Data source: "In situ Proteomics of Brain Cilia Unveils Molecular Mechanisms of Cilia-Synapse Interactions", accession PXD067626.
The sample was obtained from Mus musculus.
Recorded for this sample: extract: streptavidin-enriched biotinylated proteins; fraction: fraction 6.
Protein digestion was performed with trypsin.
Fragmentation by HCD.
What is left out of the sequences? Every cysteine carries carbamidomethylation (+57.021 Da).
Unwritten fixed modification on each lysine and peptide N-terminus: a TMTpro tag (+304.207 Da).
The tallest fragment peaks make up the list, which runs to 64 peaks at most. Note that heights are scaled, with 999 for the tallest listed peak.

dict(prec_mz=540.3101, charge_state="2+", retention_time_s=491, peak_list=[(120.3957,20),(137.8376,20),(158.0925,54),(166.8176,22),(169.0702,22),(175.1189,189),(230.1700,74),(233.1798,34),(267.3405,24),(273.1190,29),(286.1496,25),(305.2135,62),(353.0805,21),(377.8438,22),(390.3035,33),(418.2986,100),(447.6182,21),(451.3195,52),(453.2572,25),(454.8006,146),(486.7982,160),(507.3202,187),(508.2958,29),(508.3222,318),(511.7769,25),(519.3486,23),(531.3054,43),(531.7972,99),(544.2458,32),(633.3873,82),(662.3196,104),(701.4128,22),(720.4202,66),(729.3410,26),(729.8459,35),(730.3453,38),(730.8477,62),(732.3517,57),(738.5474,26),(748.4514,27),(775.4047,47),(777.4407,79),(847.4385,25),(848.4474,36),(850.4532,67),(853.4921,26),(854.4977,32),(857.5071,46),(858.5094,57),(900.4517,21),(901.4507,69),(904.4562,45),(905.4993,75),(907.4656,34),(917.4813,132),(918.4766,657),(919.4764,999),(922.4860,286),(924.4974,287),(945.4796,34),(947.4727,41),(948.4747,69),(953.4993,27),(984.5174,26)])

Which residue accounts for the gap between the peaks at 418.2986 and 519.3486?
That is a gap of 101.0500, so it matches threonine (T) (residue mass 101.0477).

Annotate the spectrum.
y1-NH3 at 158.0925, y1 at 175.1189, y2-NH3 at 286.1496, cleaved tag at 305.2135, a1 at 390.3035, b1 at 418.2986, b2 at 519.3486, precursor-H2O^2+ at 531.3054, precursor-NH3^2+ at 531.7972, y5-NH3 at 544.2458, b3 at 633.3873, y6 at 662.3196, b4 at 720.4202, b5 at 777.4407, b6 at 905.4993

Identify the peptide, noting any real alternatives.
ITNSGQR
Match probability: 0.95